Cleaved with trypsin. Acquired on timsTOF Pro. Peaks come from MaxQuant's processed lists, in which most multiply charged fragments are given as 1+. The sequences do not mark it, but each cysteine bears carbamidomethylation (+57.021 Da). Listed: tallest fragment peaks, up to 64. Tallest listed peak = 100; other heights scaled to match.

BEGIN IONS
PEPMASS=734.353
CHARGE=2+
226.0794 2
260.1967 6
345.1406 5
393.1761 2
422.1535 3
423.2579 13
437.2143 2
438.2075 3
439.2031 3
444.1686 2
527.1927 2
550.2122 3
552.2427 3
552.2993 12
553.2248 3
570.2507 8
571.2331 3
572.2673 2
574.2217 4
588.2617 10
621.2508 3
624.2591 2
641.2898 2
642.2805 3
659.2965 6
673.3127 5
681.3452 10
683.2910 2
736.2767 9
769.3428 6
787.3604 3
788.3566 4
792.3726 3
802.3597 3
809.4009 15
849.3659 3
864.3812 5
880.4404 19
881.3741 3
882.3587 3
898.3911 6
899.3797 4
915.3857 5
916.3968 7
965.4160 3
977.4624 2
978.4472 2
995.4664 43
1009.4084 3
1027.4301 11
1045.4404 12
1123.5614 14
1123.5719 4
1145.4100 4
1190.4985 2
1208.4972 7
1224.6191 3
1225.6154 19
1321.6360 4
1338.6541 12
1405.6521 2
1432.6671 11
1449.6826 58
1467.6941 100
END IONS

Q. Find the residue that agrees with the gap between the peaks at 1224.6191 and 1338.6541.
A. gap=114.0350; residue=asparagine (N); residue mass=114.0429

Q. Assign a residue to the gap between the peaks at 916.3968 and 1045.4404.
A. The distance between the peaks is 129.0436, which fits the residue mass of glutamate (E), 129.0426.

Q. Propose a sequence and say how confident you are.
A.
  ENTKDAQEEYIK	firm

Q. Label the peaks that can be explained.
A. 260.1967 is y2, 423.2579 is y3, 552.2993 is y4, 681.3452 is y5, 809.4009 is y6, 880.4404 is y7, 995.4664 is y8, 1123.5614 is y9, 1224.6191 is y10, 1338.6541 is y11, 345.1406 is b3, 588.2617 is b5, 659.2965 is b6, 787.3604 is b7, 916.3968 is b8, 1045.4404 is b9, 1208.4972 is b10, 792.3726 is y6-NH3, 977.4624 is y8-H2O, 978.4472 is y8-NH3, 1321.6360 is y11-NH3, 226.0794 is b2-H2O, 570.2507 is b5-H2O, 571.2331 is b5-NH3, 641.2898 is b6-H2O, 769.3428 is b7-H2O, 898.3911 is b8-H2O, 899.3797 is b8-NH3, 1027.4301 is b9-H2O, 1190.4985 is b10-H2O, 1467.6941 is precursor, 422.1535 is int. EEY, 444.1686 is int. DAQE, 550.2122 is int. QEEY